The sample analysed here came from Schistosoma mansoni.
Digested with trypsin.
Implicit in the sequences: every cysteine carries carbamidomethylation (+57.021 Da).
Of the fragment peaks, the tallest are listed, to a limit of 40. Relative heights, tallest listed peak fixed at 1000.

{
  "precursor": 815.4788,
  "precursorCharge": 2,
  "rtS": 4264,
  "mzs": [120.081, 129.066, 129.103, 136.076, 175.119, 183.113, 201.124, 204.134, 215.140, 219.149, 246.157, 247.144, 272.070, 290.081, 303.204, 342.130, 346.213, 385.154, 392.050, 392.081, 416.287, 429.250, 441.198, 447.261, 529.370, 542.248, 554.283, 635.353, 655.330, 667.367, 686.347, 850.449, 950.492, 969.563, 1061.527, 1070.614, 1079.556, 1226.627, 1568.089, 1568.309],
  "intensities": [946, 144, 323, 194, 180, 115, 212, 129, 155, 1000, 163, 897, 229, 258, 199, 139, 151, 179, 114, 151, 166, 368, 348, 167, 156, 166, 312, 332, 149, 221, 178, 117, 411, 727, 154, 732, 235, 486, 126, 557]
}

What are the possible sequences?
FVVTITPDEVIIVGK
P(correct): 99%

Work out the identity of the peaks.
204.134 y2; 303.204 y3; 416.287 y4; 529.370 y5; 969.563 y9; 1070.614 y10; 247.144 b2; 346.213 b3; 447.261 b4; 129.103 y1-H2O; 429.250 b4-H2O; 219.149 a2; 183.113 int VT-H2O; 201.124 int VT; 215.140 int TI; 342.130 int PDE; 441.198 int PDEV; 554.283 int PDEVI; 667.367 int PDEVII; 120.081 imm(F)

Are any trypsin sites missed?
No missed cleavages.